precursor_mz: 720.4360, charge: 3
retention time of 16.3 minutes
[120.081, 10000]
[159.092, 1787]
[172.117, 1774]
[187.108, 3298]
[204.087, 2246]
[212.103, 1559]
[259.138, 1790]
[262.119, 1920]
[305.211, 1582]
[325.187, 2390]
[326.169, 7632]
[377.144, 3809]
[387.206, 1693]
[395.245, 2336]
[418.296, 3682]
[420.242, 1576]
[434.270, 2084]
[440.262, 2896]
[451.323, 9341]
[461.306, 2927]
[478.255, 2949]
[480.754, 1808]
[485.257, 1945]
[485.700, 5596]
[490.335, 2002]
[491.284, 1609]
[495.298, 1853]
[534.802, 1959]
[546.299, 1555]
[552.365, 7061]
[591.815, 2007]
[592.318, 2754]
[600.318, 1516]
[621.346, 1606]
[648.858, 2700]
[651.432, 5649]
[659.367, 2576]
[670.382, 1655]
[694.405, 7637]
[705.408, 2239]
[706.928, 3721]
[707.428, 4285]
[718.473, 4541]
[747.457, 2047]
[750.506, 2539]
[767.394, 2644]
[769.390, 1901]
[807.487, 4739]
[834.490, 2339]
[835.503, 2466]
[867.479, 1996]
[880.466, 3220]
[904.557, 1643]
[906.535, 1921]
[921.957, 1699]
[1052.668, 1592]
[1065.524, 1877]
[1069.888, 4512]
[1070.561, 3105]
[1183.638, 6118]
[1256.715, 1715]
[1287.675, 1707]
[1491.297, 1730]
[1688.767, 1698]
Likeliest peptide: (+304.21)-EIFLFNDLLVVTK(+304.21)
Probability: 0.98
Chemical formula: C91[13C]14H169N17[15N]4O26
Precursor error: -1.7 ppm
From protein: IQ motif and SEC7 domain-containing protein 1 (IQSEC1, Q6DN90)
Peaks accounted for: 451.323 y1; 552.365 y2; 651.432 y3; 750.506 y4; 694.405 b3; 807.487 b4; 1183.638 b7; 377.144 internal-FND; 120.081 immonium F; 305.211 intact tag

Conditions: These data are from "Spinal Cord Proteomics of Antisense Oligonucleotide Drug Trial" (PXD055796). Sample origin: Homo sapiens. Recorded for this sample: run type: fraction series; material: spinal cord tissue; extract: high-pH reversed-phase peptide fraction; fraction: 28. The proteins had been digested by trypsin. Setup: Orbitrap Astral, HCD.